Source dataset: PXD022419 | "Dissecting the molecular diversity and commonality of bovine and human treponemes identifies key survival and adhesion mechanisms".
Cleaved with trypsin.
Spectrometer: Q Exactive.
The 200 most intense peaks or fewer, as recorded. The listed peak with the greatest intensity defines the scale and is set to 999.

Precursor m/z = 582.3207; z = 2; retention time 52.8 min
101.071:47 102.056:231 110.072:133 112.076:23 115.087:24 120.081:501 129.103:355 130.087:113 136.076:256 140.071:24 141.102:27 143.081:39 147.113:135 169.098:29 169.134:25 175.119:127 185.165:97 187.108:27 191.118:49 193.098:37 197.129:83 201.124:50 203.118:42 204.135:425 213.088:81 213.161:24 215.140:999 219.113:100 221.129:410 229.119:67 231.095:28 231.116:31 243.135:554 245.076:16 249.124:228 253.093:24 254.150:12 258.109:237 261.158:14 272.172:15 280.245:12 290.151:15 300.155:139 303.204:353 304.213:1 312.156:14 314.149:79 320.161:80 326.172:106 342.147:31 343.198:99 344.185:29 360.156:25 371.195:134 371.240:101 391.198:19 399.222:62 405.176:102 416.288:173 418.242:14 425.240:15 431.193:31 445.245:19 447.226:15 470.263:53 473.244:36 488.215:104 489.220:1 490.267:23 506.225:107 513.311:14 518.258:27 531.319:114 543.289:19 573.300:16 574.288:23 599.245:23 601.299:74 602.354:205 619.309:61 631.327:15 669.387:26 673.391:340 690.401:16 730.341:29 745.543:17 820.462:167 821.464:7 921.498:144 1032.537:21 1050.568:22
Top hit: LETFAADLVGK
Conf.: 0.99
Modified residues: none
Molecular formula: C53H86N12O17
Calculated mass: 1162.6234 Da
Precursor error: +3.0 ppm
Matched intensity: 77%
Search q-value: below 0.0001
What each peak is: 102.056: imm. E, 115.087: int(AA-CO), 120.081: imm. F, 129.103: y1-H2O, 130.087: y1-NH3, 143.081: int(AA), 147.113: y1, 185.165: int(LV-CO), 187.108: y2-NH3, 191.118: int(FA-CO), 201.124: int(DL-CO), 204.135: y2, 213.161: int(LV), 215.140: a2, 219.113: int(FA), 221.129: int(TF-CO), 229.119: int(DL), 231.116: int(TF-H2O), 243.135: b2, 249.124: int(TF), 258.109: int(AAD), 290.151: int(FAA), 300.155: int(ADL), 303.204: y3, 320.161: int(TFA), 326.172: b3-H2O, 344.185: b3, 371.195: int(AADL), 391.198: int(TFAA), 399.222: int(ADLV), 405.176: int(FAAD), 416.288: y4, 473.244: b4-H2O, 513.311: y5-H2O, 531.319: y5, 602.354: y6, 673.391: y7, 730.341: b7-H2O, 820.462: y8, 821.464: y8 iso1, 921.498: y9, 1032.537: y10-H2O, 1050.568: y10